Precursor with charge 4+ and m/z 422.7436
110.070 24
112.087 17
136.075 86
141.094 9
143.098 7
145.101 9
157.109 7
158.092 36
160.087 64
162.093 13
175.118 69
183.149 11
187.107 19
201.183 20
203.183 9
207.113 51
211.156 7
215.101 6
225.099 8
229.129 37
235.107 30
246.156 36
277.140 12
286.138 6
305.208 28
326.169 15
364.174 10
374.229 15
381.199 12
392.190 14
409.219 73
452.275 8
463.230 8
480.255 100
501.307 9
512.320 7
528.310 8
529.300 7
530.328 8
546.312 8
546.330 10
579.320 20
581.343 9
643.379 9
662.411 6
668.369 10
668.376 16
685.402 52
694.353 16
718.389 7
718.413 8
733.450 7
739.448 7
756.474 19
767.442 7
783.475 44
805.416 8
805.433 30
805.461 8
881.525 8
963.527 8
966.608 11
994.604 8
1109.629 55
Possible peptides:
#1 [+304.2054]-SHRVPLDVAYAR, probability 99%
Modified residues: an iTRAQ 8-plex tag on the N-terminus
Matched intensity: 65%
Cleavages seen: 9 of 11
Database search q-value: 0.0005
Protein match: Plectin (Plec, Q9QXS1)
Protein positions: 3293-3304
Order not shown by the fragments: S1-H2, V4-P5
Labelled peaks:
110.070 24 H immonium
112.087 17 R-NH3 immonium
136.075 86 Y immonium
141.094 9 ?
143.098 7 ?
145.101 9 ?
157.109 7 y1-H2O
158.092 36 y1-NH3
160.087 64 ?
162.093 13 ?
175.118 69 y1
183.149 11 ?
187.107 19 internal DV-CO
201.183 20 ?
203.183 9 ?
207.113 51 internal AY-CO
211.156 7 ?
215.101 6 internal DV
225.099 8 ?
229.129 37 y2-NH3
235.107 30 internal AY
246.156 36 y2
277.140 12 ?
286.138 6 internal DVA
305.208 28 ?
326.169 15 internal PLD
364.174 10 ?
374.229 15 ?
381.199 12 ?
392.190 14 y3-NH3
409.219 73 y3
452.275 8 ?
463.230 8 y4-NH3
480.255 100 y4
501.307 9 a2
512.320 7 ?
528.310 8 ?
529.300 7 b2
530.328 8 ?
546.312 8 b7-H2O++
546.330 10 ?
579.320 20 y5
581.343 9 ?
643.379 9 ?
662.411 6 ?
668.369 10 ?
668.376 16 b3-NH3
685.402 52 b3
694.353 16 y6
718.389 7 ?
718.413 8 ?
733.450 7 ?
739.448 7 ?
756.474 19 ?
767.442 7 b4-NH3
783.475 44 ?
805.416 8 ?
805.433 30 ?
805.461 8 ?
881.525 8 b5
963.527 8 ?
966.608 11 a6
994.604 8 b6
1109.629 55 b7

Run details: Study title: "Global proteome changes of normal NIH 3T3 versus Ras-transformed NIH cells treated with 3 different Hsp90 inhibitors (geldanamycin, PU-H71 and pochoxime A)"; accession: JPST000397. Organism: Mus musculus. Conditions of this sample: material: cultured fibroblast cells; time: 24 h treatment; medium: DMEM with 10% fetal bovine serum; mixed in run: normal NIH-3T3 and Ras-transformed NIH-3T3 cells treated with vehicle (DMSO), geldanamycin, PU-H71 or pochoxime A. enzyme=trypsin. The mass spectrometer was TripleTOF 5600.